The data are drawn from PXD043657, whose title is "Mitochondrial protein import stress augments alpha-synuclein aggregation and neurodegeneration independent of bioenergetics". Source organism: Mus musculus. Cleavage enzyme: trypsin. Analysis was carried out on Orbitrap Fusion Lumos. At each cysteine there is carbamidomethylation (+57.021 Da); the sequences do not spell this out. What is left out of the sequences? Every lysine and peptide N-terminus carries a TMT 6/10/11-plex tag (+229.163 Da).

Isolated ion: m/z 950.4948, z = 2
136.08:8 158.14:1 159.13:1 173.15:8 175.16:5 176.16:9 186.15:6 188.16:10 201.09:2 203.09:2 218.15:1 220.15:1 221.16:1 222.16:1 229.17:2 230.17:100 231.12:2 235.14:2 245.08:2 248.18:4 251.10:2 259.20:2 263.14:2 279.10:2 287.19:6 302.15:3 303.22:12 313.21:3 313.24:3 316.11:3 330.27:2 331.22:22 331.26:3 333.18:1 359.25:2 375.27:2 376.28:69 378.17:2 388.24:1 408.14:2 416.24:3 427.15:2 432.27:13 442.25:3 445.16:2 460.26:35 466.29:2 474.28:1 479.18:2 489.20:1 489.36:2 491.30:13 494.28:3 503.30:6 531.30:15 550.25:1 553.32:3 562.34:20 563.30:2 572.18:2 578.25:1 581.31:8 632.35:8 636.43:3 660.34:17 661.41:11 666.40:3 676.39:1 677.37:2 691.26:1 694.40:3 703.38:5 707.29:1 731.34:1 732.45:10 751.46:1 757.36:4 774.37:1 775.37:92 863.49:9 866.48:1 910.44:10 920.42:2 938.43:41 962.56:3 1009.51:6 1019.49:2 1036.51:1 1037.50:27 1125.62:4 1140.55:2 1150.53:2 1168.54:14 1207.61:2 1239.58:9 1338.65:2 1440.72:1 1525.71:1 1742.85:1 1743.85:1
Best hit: TEAEDYVMAVADK
ID confidence: 99%
Modifications: only the fixed ones | Calculated monoisotopic mass: 1898.9701 Da | Intensity explained: 83% | Backbone bonds with an ion: 12 of 12 | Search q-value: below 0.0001 | Measured neutral mass: 1898.975 Da
Ion assignments: 136.08 (imm. Y), 201.09 (internal-EA), 203.09 (internal-MA), 230.17 (whole tag), 231.12 (internal-VM), 235.14 (internal-YV-CO), 245.08 (internal-ED), 251.10 (internal-DY-CO), 263.14 (internal-YV), 279.10 (internal-DY), 302.15 (internal-VMA), 303.22 (a1), 316.11 (internal-AED), 331.22 (b1), 359.25 (y1-NH3), 376.28 (y1), 378.17 (internal-DYV), 408.14 (internal-EDY), 432.27 (a2), 442.25 (b2-H2O), 445.16 (internal-EAED), 460.26 (b2), 474.28 (y2-NH3), 479.18 (internal-AEDY), 491.30 (y2), 503.30 (a3), 531.30 (b3), 562.34 (y3), 632.35 (a4), 660.34 (b4), 661.41 (y4), 732.45 (y5), 757.36 (b5-H2O), 775.37 (b5), 863.49 (y6), 910.44 (a6), 920.42 (b6-H2O), 938.43 (b6), 962.56 (y7), 1009.51 (a7), 1019.49 (b7-H2O), 1037.50 (b7), 1125.62 (y8), 1140.55 (a8), 1150.53 (b8-H2O), 1168.54 (b8), 1239.58 (b9), 1338.65 (b10), 1440.72 (y11)